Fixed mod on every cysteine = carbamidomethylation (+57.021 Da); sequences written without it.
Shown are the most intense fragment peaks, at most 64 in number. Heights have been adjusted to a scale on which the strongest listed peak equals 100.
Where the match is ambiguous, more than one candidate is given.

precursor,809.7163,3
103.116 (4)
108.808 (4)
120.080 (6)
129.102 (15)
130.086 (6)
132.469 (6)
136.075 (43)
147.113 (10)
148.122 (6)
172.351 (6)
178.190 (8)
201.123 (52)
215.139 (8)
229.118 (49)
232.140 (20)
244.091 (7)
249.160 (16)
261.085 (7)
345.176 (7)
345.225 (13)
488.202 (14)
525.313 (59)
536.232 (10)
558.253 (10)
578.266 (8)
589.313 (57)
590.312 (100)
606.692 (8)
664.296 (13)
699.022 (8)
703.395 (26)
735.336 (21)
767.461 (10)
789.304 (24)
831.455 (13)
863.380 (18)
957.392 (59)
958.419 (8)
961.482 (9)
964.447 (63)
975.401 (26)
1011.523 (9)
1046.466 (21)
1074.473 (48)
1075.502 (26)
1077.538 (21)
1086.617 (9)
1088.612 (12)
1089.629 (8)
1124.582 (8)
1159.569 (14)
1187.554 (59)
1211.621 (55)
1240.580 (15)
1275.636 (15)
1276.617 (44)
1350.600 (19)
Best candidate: CMRPEDVSVLYITQAQEMEK - very high
Modified residues: only the fixed ones
Formula: C102H167N27O35S3
Calculated mass: 2426.1280 Da
Mass error: -0.4 ppm
Explained intensity: 39%
Bonds covered: 11 of 19
Observed mass: 2426.127 Da
Peak labels:
y1 +K: 147.113
y4 +EME: 536.232
y5 +Q: 664.296
y6 +A: 735.336
y7 +Q: 863.380
y8 +T: 964.447
y9 +I: 1077.538
y10 +Y: 1240.580
b6: 789.304
b8 +VS: 975.401
b8²⁺: 488.202
b9 +V: 1074.473
b10 +L: 1187.554
b11 +Y: 1350.600
y1-H2O: 129.102
y1-NH3: 130.086
b8-H2O: 957.392
Y immonium: 136.075

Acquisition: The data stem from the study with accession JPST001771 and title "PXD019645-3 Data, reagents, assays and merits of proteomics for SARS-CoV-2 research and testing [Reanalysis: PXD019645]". Conditions of this sample: material: cells. Digestion protease: trypsin. The mass spectrometer used for acquisition was Orbitrap Fusion Lumos.